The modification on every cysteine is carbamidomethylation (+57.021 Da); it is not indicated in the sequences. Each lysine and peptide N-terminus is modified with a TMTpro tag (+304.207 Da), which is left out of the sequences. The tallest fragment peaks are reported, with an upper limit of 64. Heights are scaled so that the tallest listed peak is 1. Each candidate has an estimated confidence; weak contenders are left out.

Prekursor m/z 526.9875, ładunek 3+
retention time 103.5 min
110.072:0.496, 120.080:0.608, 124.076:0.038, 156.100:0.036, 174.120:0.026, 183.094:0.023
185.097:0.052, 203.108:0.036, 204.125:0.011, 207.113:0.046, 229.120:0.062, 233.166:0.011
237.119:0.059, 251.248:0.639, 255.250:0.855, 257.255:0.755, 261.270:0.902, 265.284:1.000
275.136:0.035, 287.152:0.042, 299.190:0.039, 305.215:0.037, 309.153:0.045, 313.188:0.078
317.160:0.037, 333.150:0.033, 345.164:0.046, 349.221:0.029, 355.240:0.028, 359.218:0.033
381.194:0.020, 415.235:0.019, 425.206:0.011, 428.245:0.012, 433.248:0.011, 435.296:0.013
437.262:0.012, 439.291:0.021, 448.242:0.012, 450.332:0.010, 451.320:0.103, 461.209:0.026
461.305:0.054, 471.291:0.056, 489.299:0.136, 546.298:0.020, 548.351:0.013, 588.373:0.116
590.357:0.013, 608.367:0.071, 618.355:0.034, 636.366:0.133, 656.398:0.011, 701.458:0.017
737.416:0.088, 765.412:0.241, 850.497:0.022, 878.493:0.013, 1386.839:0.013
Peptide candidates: {"PSFELLHK": "85%"}
Modified residues: only the fixed ones
Share of listed intensity explained: 30%
Bond coverage: 6 of 7
Matched peaks: Imm-H at 110.07; Imm-F at 120.08; whole tag at 305.22; y(1) at 451.32; a(2) at 461.31; b(2)-H2O at 471.29; b(2) at 489.30; y(2) at 588.37; a(3) at 608.37; b(3)-H2O at 618.36; b(3) at 636.37; y(3) at 701.46; a(4) at 737.42; b(4) at 765.41; a(5) at 850.50; b(5) at 878.49

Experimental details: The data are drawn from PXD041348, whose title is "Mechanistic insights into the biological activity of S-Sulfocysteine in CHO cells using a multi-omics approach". The material is from Cricetulus griseus. Proteolysis was carried out with trypsin. Mass spectrometer: timsTOF Pro.